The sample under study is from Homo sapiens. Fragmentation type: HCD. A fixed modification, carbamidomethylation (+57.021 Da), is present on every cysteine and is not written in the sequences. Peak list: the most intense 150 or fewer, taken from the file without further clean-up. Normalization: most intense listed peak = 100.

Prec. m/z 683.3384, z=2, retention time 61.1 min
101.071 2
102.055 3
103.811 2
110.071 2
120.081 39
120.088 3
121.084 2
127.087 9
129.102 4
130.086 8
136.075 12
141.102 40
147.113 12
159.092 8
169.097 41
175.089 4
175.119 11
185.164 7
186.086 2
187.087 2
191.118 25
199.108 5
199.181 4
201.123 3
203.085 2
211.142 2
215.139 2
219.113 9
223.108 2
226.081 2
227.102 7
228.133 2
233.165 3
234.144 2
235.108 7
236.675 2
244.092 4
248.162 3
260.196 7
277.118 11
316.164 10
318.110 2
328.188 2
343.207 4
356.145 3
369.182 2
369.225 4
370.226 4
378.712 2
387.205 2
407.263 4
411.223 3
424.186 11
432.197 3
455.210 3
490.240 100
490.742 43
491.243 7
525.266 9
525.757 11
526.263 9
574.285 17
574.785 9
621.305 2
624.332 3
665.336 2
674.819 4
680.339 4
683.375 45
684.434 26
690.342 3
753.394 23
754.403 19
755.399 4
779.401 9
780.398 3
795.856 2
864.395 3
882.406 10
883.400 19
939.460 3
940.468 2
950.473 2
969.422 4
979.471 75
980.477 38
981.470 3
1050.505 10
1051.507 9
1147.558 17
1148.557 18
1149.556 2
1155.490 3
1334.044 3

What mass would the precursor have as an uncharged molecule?
1364.662 Da; that is (m/z − 1.00728) times 2.

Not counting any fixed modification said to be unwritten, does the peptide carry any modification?
None.

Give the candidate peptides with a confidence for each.
AFPAPEEVNYTK, secure

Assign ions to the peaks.
147.113 [y1 +K], 248.162 [y2 +T], 411.223 [y3 +Y], 525.266 [y4 +N], 624.332 [y5 +V], 882.406 [y7 +EE], 979.471 [y8 +P], 490.240 [y8++], 1050.505 [y9 +A], 525.757 [y9++], 1147.558 [y10 +P], 574.285 [y10++], 219.113 [b2 +AF], 316.164 [b3 +P], 387.205 [b4 +A], 129.102 [y1-H2O], 130.086 [y1-NH3], 191.118 [a2], 674.819 [prec-NH3++], 141.102 [internal PA-CO], 169.097 [internal PA], 199.108 [internal PE-CO], 227.102 [internal PE], 356.145 [internal PEE], 455.210 [internal PEEV], 102.055 [immonium E], 120.081 [immonium F], 136.075 [immonium Y], 121.084 [immonium F isotope], 490.742 [y8++ isotope], 491.243 [y8++ 2nd isotope], 526.263 [y9++ isotope], 574.785 [y10++ isotope], 980.477 [y8 isotope], 1051.507 [y9 isotope], 1148.557 [y10 isotope], 1149.556 [y10 2nd isotope]

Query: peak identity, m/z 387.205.
The signal at m/z 387.205 is annotated b4: the first 4 residues (AFPA), charge 1+.

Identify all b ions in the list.
b2, b3 and b4.

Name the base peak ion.
That peak, m/z 490.240, is y8++: the last 8 residues (PEEVNYTK), charge 2+.

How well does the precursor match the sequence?
The calculated m/z equals 683.3379; accordingly, the error equals +0.7 ppm.